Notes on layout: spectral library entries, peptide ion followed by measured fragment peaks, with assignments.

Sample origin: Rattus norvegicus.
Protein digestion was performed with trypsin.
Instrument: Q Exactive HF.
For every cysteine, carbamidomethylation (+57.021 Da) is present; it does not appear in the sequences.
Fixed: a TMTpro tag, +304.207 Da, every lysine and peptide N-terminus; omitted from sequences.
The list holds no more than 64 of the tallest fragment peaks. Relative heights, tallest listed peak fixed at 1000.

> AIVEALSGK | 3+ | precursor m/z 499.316
110.071;27
117.066;23 = int(SG-CO)
120.081;22
145.061;28 = int(SG)
155.082;28
157.134;44 = int(AL-CO)
173.092;20 = int(EA-CO)
173.128;22 = int(LS-CO)
185.092;14
185.128;17 = int(AL)
201.087;18 = int(EA)
201.123;41 = int(LS)
229.118;58 = int(VE)
230.170;49
232.177;25
233.180;30
272.161;14 = int(ALS)
282.108;15
305.214;66 = cleaved tag
323.225;14
348.257;41 = a1
376.252;207 = b1
383.193;68
388.288;33
406.262;50
420.241;68
451.320;283 = y1
461.341;43 = a2
488.332;23
489.336;582 = b2
507.339;19
508.341;524 = y2
519.346;37
533.325;54
550.388;73
560.409;27 = a3
577.363;39 = y3-H2O
583.326;14
587.400;18
588.404;667 = b3
594.371;22
595.373;741 = y3
605.358;44
647.405;20
662.367;38
689.450;74 = a4
708.458;83 = y4
716.444;28
717.447;1000 = b4
760.487;57 = a5
770.473;15 = b5-H2O
777.396;90
779.495;24 = y5
787.483;16
788.484;673 = b5
833.544;14
901.568;16 = b6
931.468;14
932.473;18
1004.523;23
1118.604;32
1185.582;22
1216.672;21
1346.720;18
Estimated confidence: 99%

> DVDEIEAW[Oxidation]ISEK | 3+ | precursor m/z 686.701
110.071;33
120.081;71
136.076;34
155.081;39
158.060;100
169.133;35
175.086;981
175.119;59
230.170;64
233.180;37
243.134;38 = int(EI)
246.123;36 = int(AW[Oxidation]-CO)
257.092;62
274.119;67 = int(AW[Oxidation])
286.122;35
288.170;110
305.214;106 = cleaved tag
311.171;46
385.189;43
388.288;82
404.283;34
420.241;63 = b1
451.320;423 = y1
519.309;65 = b2
522.292;35
550.388;71
562.352;47 = y2-H2O
580.362;202 = y2
634.336;217 = b3
640.378;40
649.383;53 = y3-H2O
666.392;43
667.394;827 = y3
691.395;66
735.384;52 = a4
758.508;33
762.376;43
762.467;36 = y4-H2O
763.378;1000 = b4
772.405;34
780.478;312 = y4
790.462;83
848.467;55 = a5
850.514;55
876.462;434 = b5
885.489;37
949.469;37
977.510;37 = a6
982.552;57 = y5
1005.505;605 = b6
1048.548;47 = a7
1076.543;939 = b7
1278.616;54 = b8
1335.850;270
1467.894;39
1538.934;62
1620.961;43
1638.002;35
1720.029;37
1837.863;44
1852.859;117
1994.977;41
2012.991;91
2057.016;66
Estimated confidence: 90%

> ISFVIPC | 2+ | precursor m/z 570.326
120.081;42 = immonium F
162.022;18
179.048;413 = y1
230.170;17
233.180;11
276.101;1000 = y2
305.214;39 = cleaved tag
389.185;11 = y3
390.303;62 = a1
418.298;165 = b1
451.320;17
487.320;31 = b2-H2O
505.330;166 = b2
606.393;15
624.404;120 = a3
634.388;126 = b3-H2O
652.399;511 = b3
723.472;148 = a4
750.483;15
751.467;559 = b4
836.556;31 = a5
864.551;85 = b5
Estimated confidence: 99%